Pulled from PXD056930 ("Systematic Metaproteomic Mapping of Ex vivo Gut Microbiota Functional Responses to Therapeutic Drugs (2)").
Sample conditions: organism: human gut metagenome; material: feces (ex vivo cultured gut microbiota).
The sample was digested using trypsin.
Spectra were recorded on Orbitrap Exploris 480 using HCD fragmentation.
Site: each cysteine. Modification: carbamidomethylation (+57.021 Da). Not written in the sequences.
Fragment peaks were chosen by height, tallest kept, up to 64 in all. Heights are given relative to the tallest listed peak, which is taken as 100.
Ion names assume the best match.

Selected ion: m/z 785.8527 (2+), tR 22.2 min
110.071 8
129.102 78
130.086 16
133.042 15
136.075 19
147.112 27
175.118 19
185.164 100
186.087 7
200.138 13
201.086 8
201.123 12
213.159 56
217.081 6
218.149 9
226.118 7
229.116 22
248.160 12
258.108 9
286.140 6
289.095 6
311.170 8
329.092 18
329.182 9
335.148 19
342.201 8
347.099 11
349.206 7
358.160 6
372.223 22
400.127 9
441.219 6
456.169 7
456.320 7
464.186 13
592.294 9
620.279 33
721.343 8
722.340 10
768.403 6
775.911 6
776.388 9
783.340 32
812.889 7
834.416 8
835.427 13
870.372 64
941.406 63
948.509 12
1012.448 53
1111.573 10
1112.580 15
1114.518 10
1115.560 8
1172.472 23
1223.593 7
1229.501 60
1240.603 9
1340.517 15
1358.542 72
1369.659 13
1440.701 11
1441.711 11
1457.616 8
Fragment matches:
ion	m/z
y1 +R	175.118
y2 +C	335.148
y3 +E	464.186
y5 +GV	620.279
y6 +Y	783.340
y7 +S	870.372
y8 +A	941.406
y9 +A	1012.448
y10 +C	1172.472
y11 +G	1229.501
y12 +E	1358.542
y13 +V	1457.616
b2 +IV	213.159
b3 +E	342.201
y12-18	1340.517
a2	185.164
VE-28 internal	201.123
VE internal	229.116
VEG internal	286.140
GCA internal	289.095
EGC-18 internal	329.092
EGC internal	347.099
Imm-C(cam)	133.042
Imm-Y	136.075
Top hit: IVEGCAASYGVECR, probability 0.99
Precursor mass error: -0.5 ppm
Explained intensity: 62%
Cleavages seen: 12 of 13
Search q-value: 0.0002
Order not shown by the fragments: G10-V11